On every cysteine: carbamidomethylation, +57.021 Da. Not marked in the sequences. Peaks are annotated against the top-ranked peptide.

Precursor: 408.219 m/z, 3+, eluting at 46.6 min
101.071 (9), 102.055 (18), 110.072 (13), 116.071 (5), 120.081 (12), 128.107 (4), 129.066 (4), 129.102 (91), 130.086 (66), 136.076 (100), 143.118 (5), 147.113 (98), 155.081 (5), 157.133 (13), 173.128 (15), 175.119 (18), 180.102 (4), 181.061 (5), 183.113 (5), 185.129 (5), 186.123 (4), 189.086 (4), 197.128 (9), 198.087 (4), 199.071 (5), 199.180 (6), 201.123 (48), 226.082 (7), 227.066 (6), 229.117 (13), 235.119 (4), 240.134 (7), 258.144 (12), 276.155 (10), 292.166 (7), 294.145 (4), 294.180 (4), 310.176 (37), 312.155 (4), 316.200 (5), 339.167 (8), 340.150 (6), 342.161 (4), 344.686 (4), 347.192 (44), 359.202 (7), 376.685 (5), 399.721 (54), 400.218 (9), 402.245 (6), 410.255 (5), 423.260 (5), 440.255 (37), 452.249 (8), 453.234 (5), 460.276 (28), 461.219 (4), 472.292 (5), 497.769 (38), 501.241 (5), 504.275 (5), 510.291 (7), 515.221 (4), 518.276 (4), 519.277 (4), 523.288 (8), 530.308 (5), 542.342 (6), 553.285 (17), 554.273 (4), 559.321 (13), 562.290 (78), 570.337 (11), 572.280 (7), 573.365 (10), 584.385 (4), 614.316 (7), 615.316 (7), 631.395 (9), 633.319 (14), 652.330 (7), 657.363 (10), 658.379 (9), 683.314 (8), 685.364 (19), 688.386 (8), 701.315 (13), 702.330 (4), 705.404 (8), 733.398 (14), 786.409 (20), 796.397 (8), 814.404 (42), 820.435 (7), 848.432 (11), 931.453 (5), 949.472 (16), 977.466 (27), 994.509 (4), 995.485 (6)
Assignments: y1 +K at 147.113, y2 +Y at 310.176, y3 +L at 423.260, y4 +S at 510.291, y7 2+ +NRV at 440.255, y8 2+ +D at 497.769, y9 2+ +E at 562.290, b2 +VE at 229.117, y1-H2O at 129.102, y1-NH3 at 130.086, y2-H2O at 292.166, y9-H2O 2+ at 553.285, a2 at 201.123, internal EDNR at 515.221, immonium E at 102.055, immonium Y at 136.076
Assignment: VEDNRVSLYK [0.99]
Mods: none; Bonds covered: 7 of 9; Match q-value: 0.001; Precursor neutral mass: 1221.635 Da; Order taken from the database: N4-V6

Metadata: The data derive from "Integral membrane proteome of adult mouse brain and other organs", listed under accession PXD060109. Source species: Mus musculus. Recorded for this sample: genotype: wild type; material: kidney; extract: integral membrane fraction (carbonate-extracted); time: adult. Protein cleavage by trypsin.